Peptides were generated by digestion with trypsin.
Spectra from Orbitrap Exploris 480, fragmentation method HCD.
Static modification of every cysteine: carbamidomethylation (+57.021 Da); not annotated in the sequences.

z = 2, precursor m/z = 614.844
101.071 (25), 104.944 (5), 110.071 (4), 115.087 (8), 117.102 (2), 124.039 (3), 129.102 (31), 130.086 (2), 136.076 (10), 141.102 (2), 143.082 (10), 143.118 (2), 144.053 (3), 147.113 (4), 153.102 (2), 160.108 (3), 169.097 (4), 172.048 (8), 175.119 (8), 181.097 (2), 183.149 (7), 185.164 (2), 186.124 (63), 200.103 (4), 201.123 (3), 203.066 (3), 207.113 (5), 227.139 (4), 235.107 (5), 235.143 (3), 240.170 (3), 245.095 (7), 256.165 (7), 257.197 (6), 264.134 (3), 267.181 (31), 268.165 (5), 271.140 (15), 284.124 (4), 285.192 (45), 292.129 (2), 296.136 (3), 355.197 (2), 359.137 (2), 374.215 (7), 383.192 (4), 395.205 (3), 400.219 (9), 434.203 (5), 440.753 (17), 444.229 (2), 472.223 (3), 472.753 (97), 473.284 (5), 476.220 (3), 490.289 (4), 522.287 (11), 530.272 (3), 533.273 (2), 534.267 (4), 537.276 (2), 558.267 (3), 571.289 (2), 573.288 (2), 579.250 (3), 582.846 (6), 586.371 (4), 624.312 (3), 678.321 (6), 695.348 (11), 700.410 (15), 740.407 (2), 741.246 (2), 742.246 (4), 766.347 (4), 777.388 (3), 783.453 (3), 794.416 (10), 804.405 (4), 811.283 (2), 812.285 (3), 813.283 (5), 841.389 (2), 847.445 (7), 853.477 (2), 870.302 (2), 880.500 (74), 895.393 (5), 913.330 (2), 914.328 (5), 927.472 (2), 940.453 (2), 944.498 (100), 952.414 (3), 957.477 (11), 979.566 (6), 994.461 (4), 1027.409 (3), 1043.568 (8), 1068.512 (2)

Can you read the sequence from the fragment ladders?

Precursor record: m/z 614.844 | charge 2+ | neutral mass 1227.673 Da.

y series, read from the C-terminus, starting from water plus a proton (19.018):
y1 175.119: +156.101 = R
y3 374.215: +199.096 = a gap consistent with A + Q
y4 473.284: +99.069 = V
y5 586.371: +113.087 = L/I
y6 700.410: +114.039 = N
y7 847.445: +147.035 = M(+15.99)
y8 944.498: +97.053 = P
y9 1043.568: +99.070 = V
Final y -> MH+: 185.11 = a gap consistent with G + K

For the b series, read from the N-terminus and start from a proton (1.007):
b2 186.124: +185.117 = a gap consistent with G + K
b3 285.192: +99.068 = V

From these steps alone: [185.117]VPM(ox)NLV[199.096]R. Each L may be isoleucine.

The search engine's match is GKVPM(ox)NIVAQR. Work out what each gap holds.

The gap of 185.117 is GK, calculated 185.116.
The gap of 199.096 is AQ, calculated 199.096.
Calculated mass 1227.676 Da; observed 1227.673 Da.

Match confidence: very high
Fragment ions:
101.071	imm(Q)
169.097	b2-17
175.119	y1
186.124	b2
200.103	AQ internal
245.095	PM(ox) internal
257.197	a3
267.181	b3-18
268.165	b3-17
285.192	b3
359.137	PM(ox)N internal
374.215	y3
440.753	y8-64^2
472.223	PM(ox)NI internal
472.753	y8^2
473.284	y4
490.289	y9-64^2
522.287	y9^2
571.289	PM(ox)NIV internal
582.846	p-64^2
586.371	y5
700.410	y6
847.445	y7
880.500	y8-64
927.472	y8-17
944.498	y8
979.566	y9-64
1043.568	y9